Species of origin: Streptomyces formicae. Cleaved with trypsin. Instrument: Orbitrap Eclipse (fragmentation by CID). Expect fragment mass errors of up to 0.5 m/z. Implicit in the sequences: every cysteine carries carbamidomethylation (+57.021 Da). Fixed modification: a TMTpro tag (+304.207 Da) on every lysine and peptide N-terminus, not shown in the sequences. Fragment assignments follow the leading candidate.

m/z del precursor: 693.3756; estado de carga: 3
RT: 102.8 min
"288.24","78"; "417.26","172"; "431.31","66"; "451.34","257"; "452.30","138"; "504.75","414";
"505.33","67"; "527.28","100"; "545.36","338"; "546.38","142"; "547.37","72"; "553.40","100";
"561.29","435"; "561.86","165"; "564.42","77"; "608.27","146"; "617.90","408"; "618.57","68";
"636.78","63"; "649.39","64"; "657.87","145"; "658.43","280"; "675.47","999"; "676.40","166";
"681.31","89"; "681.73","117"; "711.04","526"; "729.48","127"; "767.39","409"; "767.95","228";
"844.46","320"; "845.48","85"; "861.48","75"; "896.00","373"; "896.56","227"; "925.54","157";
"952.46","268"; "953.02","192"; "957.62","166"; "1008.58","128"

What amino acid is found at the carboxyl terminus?
Arginine [R].

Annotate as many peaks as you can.
288.24 y(2) | 417.26 y(3) | 545.36 y(4) | 658.43 y(5) | 729.48 y(6) | 844.46 y(7) | 957.62 y(8) | 861.48 b(6) | 431.31 b(6) 2+ | 1008.58 b(7) | 504.75 b(7) 2+ | 561.29 b(8) 2+ | 617.90 b(9) 2+ | 711.04 b(11) 2+ | 896.00 b(14) 2+ | 952.46 b(15) 2+ | 657.87 y(11)-H2O 2+ | 675.47 b(4) or b(10) 2+ | 845.48 y(7) isotope

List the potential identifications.
GAIEADM[+15.9949]LLDAIQELR [0.99]

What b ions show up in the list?
b6, b7, b8, b9, b11, b14 and b15.